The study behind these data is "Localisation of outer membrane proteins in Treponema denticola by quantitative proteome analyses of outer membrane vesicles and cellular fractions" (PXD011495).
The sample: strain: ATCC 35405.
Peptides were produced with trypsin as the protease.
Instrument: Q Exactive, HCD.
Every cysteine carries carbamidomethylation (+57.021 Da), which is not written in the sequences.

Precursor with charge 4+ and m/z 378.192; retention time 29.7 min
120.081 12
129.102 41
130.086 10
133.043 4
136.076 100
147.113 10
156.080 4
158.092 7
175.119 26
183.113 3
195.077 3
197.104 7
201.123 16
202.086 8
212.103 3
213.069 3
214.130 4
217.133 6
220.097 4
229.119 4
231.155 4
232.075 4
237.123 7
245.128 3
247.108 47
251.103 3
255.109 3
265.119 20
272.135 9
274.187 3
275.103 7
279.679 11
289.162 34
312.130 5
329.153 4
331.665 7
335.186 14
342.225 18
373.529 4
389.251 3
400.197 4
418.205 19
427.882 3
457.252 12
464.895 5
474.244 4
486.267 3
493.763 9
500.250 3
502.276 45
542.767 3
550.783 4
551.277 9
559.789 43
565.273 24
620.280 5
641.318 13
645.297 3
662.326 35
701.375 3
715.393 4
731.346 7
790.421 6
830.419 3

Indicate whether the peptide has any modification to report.
None.

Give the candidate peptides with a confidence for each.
{"VEYDGRKPFENR": 0.99}

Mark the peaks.
136.076: imm Y; 502.276: y8++; 559.789: y9++; 662.326: y5; 289.162: y2; 175.119: y1; 565.273: y4; 418.205: y3; 342.225: GRK internal; 201.123: a2; 335.186: y8+++; 641.318: y10++; 457.252: DGRK internal; 120.081: imm F; 272.135: y2-NH3; 551.277: y9-NH3++; 493.763: y8-NH3++; 158.092: y1-NH3; 331.665: y5++; 790.421: y6; 217.133: PF-CO internal; 214.130: GR internal; 400.197: y3-H2O; 550.783: y9-H2O++; 229.119: b2; 373.529: y9+++; 830.419: b7-H2O; 245.128: PF internal; 645.297: y5-NH3; 427.882: y10+++

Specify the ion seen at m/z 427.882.
m/z 427.882: y10+++, the last 10 residues (YDGRKPFENR), charge 3+.

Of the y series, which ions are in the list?
y1, y2, y3, y4, y5, y6, y8, y9 and y10.

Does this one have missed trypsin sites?
It contains 1, located after R6.